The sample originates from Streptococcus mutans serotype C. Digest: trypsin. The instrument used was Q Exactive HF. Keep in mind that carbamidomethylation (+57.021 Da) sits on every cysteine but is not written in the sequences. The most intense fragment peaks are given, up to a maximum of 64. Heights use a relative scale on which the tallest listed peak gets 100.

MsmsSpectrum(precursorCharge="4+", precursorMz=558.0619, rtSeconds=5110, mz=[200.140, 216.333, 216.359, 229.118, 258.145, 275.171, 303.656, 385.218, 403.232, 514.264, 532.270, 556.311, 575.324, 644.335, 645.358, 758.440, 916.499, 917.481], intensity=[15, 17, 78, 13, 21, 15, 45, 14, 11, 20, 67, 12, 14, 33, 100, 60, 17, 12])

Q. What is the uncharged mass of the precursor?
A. The neutral mass is 2228.218 Da, from (m/z − 1.00728) × 4.

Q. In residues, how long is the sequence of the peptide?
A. Residues: 19.

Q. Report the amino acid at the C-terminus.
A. Lysine, written K.

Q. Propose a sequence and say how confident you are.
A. AKFDLNNIKENLAIIEQQK, confident, 99%

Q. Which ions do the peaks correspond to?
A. 275.171 = y2, 403.232 = y3, 532.270 = y4, 645.358 = y5, 758.440 = y6, 200.140 = b2, 575.324 = b5, 916.499 = b8, 644.335 = b11 2+, 258.145 = y2-NH3, 385.218 = y3-H2O, 514.264 = y4-H2O, 229.118 = int. DL

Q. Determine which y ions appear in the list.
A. y2, y3, y4, y5 and y6.